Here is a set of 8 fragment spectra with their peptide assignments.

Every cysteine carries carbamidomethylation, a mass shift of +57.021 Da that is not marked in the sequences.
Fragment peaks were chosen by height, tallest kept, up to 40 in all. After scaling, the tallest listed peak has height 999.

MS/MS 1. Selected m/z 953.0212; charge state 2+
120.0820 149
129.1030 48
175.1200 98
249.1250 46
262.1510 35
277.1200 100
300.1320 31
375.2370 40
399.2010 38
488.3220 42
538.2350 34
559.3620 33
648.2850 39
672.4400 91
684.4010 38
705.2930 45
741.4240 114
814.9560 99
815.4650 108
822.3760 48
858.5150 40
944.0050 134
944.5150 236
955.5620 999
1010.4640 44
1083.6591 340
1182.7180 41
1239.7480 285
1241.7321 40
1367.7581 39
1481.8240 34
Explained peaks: y1 at 175.1200, y2 at 262.1510, y3 at 375.2370, y4 at 488.3220, y5 at 559.3620, y6 at 672.4400, y8 at 858.5150, y9 at 955.5620, y10 at 1083.6591, y11 at 1182.7180, y12 at 1239.7480, y13++ at 684.4010, y14 at 1481.8240, y14++ at 741.4240, y15++ at 814.9560, b2 at 277.1200, b4 at 538.2350, b7 at 822.3760, b5-H2O at 648.2850, b6-H2O at 705.2930, a2 at 249.1250, parent-H2O++ at 944.0050, parent-NH3++ at 944.5150, internal NQG at 300.1320, internal NQGV at 399.2010, Imm-F at 120.0820, y15++ 13C at 815.4650
Proposed sequence: EFFNQGVKPGELAIISR, 99%
Modifications: none
Precursor error: +6.4 ppm
Intensity explained: 95%
Bond coverage: 14 of 16

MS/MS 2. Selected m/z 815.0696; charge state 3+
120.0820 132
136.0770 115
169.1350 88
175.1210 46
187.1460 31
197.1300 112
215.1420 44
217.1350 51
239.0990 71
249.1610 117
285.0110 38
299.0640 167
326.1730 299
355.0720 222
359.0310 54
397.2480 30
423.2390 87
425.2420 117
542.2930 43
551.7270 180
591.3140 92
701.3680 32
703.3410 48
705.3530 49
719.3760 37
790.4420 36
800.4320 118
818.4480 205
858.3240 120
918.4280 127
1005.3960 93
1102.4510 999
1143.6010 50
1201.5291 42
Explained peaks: y1 at 175.1210, y3 at 423.2390, y6 at 858.3240, y7 at 1005.3960, y8 at 1102.4510, y8++ at 551.7270, y9 at 1201.5291, b8 at 719.3760, b9 at 818.4480, b12 at 1143.6010, b8-H2O at 701.3680, b9-H2O at 800.4320, a2 at 249.1610, internal VP-CO at 169.1350, internal VP at 197.1300, internal PVE at 326.1730, internal VPVE at 425.2420, Imm-F at 120.0820, Imm-Y at 136.0770
Proposed sequence: YIGGSGLAVPVEVVPFCCDFTR, 90%
Modifications: only the fixed ones
Precursor error: +6.5 ppm
Intensity explained: 73%
Bond coverage: 9 of 21

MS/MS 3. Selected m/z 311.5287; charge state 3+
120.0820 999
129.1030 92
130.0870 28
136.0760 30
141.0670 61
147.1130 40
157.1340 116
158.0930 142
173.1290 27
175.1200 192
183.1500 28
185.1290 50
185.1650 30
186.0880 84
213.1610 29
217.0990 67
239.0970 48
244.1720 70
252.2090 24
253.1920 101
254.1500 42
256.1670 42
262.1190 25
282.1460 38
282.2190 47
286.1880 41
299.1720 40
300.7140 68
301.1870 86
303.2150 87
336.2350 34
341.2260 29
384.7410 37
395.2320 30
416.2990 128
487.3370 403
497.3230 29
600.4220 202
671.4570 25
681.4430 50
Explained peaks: y1 at 175.1200, y2 at 303.2150, y3 at 416.2990, y4 at 487.3370, y4++ at 244.1720, y5 at 600.4220, y5++ at 300.7140, y6 at 671.4570, y6++ at 336.2350, b2 at 262.1190, y1-NH3 at 158.0930, y2-NH3 at 286.1880, y7-NH3++ at 384.7410, internal AL-CO at 157.1340, internal AL at 185.1290, internal NA at 186.0880, internal ALA at 256.1670, internal NAL at 299.1720, Imm-F at 120.0820
Proposed sequence: FNALAIKR, 99%
Modifications: none
Precursor error: +4.2 ppm
Intensity explained: 74%
Bond coverage: 6 of 7
Organism: Arabidopsis thaliana

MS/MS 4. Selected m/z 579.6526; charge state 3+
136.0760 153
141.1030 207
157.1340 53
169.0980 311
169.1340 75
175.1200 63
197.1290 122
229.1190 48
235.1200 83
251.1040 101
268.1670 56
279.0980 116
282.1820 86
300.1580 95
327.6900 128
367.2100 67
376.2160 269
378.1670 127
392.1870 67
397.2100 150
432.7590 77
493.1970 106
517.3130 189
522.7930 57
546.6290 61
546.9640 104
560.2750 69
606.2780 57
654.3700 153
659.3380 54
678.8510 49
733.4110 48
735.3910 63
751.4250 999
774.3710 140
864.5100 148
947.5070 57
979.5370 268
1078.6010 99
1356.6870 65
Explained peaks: y1 at 175.1200, y4 at 517.3130, y5 at 654.3700, y5++ at 327.6900, y6 at 751.4250, y6++ at 376.2160, y7 at 864.5100, y7++ at 432.7590, y8 at 979.5370, y9 at 1078.6010, y11 at 1356.6870, y11++ at 678.8510, y12++ at 735.3910, y14+++ at 546.6290, b2 at 197.1290, b3 at 268.1670, b6 at 659.3380, y6-H2O at 733.4110, y6-H2O++ at 367.2100, a2 at 169.1340, internal PA-CO at 141.1030, internal PA at 169.0980, internal LD at 229.1190, internal PH at 235.1200, internal DY-CO at 251.1040, internal DY at 279.0980, internal PAL at 282.1820, internal ALD at 300.1580, internal DYV at 378.1670, internal PALD at 397.2100, internal DYVD at 493.1970, internal PALDY at 560.2750, Imm-Y at 136.0760, y14+++ 13C at 546.9640
Proposed sequence: VPALDYVDIPHTQIR, 99%
Modifications: none
Precursor error: +5.9 ppm
Intensity explained: 92%
Bond coverage: 11 of 14

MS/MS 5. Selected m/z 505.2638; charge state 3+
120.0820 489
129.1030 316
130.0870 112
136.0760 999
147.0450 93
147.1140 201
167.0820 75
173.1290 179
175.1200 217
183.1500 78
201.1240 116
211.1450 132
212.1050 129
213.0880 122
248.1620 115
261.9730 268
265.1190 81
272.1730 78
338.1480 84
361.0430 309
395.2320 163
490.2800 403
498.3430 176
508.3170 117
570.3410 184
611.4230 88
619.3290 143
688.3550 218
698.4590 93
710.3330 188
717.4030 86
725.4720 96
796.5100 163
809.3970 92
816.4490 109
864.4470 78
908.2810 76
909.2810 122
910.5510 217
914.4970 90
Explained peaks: y1 at 147.1140, y2 at 248.1620, y3 at 395.2320, y4 at 508.3170, y8 at 914.4970, y1-H2O at 129.1030, y1-NH3 at 130.0870, internal AEH at 338.1480, Imm-F at 120.0820, Imm-Y at 136.0760
Proposed sequence: YAEHVSYGVIFTK, 90%
Modifications: none
Precursor error: +5.5 ppm
Intensity explained: 38%
Bond coverage: 5 of 12

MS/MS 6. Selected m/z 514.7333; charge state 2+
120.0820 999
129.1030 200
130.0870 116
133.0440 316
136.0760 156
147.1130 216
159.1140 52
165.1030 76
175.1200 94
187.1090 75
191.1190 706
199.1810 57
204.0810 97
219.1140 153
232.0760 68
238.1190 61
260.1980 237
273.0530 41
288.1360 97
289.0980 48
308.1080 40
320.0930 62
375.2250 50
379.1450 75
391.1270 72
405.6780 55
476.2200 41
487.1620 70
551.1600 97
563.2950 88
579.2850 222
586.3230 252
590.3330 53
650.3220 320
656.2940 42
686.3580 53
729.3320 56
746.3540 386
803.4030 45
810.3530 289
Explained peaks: y1 at 147.1130, y2 at 260.1980, y3 at 375.2250, y5 at 579.2850, y6 at 650.3220, y7 at 810.3530, y7++ at 405.6780, b2 at 219.1140, b3 at 379.1450, y1-H2O at 129.1030, y1-NH3 at 130.0870, y6-CH4SO at 586.3230, y7-CH4SO at 746.3540, a2 at 191.1190, internal CA-CO at 204.0810, internal CA at 232.0760, internal CAG at 289.0980, internal FC at 308.1080, internal GM[+15.9949]D at 320.0930, internal AGM[+15.9949]D at 391.1270, Imm-F at 120.0820, Imm-C(cam) at 133.0440
Proposed sequence: AFCAGM[+15.9949]DIK, 99%
Modifications: oxidation on M6
Precursor error: +5.2 ppm
Intensity explained: 80%
Bond coverage: 6 of 8

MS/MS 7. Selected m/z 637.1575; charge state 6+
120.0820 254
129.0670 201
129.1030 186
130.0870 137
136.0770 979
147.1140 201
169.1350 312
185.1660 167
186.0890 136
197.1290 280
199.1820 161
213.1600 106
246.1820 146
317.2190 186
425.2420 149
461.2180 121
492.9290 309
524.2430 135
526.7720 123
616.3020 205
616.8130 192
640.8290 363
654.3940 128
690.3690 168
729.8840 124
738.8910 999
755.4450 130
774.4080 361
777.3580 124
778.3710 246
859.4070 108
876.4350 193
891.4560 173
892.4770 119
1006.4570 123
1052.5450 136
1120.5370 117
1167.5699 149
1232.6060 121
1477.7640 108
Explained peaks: y1 at 147.1140, y2 at 246.1820, y3 at 317.2190, y6 at 654.3940, y7 at 755.4450, y9 at 1052.5450, y9++ at 526.7720, y10 at 1167.5699, y11++ at 640.8290, y12++ at 690.3690, y13++ at 738.8910, y13+++ at 492.9290, y14++ at 774.4080, b2 at 129.0670, b5 at 461.2180, b8 at 777.3580, b9 at 876.4350, y1-H2O at 129.1030, y1-NH3 at 130.0870, y13-H2O++ at 729.8840, b9-NH3 at 859.4070, internal PV-CO at 169.1350, internal VI-CO at 185.1660, internal AN at 186.0890, internal PV at 197.1290, internal VI at 213.1600, internal PVLD at 425.2420, Imm-F at 120.0820, Imm-Y at 136.0770
Proposed sequence: GAANFTSQVIIMNHPGQIGNGYAPVLDCHTSHIAVK, 90%
Modifications: only the fixed ones
Precursor error: +4.8 ppm
Intensity explained: 80%
Bond coverage: 15 of 35

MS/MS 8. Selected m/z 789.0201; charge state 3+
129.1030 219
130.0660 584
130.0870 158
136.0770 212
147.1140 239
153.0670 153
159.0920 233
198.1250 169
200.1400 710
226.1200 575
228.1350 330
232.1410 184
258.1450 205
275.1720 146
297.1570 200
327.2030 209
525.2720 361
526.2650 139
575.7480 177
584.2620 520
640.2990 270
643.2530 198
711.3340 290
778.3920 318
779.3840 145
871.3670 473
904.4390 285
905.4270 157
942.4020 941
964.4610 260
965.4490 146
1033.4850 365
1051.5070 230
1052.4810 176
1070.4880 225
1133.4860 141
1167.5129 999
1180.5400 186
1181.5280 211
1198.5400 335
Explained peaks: y1 at 147.1140, y2 at 275.1720, y4 at 525.2720, y5 at 640.2990, y6 at 711.3340, y7 at 871.3670, y8 at 942.4020, y10 at 1167.5129, y10++ at 584.2620, b2 at 228.1350, b3 at 327.2030, b7 at 778.3920, b8 at 964.4610, b9 at 1051.5070, b10 at 1198.5400, y1-H2O at 129.1030, y1-NH3 at 130.0870, y2-NH3 at 258.1450, y10-NH3++ at 575.7480, b9-H2O at 1033.4850, b10-H2O at 1180.5400, b10-NH3 at 1181.5280, a2 at 200.1400, internal PQ-CO at 198.1250, internal PQ at 226.1200, internal PQA at 297.1570, internal PQACAD at 643.2530, Imm-Y at 136.0770, Imm-W at 159.0920
Proposed sequence: NLVAHQDWSM[+15.9949]PQACADSYQK, 99%
Modifications: oxidation on M10
Precursor error: +5.1 ppm
Intensity explained: 81%
Bond coverage: 13 of 19
Organism: Arabidopsis thaliana

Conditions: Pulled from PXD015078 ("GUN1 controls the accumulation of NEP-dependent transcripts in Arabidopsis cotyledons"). The sample under study is from Arabidopsis thaliana. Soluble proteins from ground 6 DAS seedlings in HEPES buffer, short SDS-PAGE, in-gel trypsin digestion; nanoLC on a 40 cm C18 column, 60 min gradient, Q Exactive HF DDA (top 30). Peptides were generated by digestion with trypsin.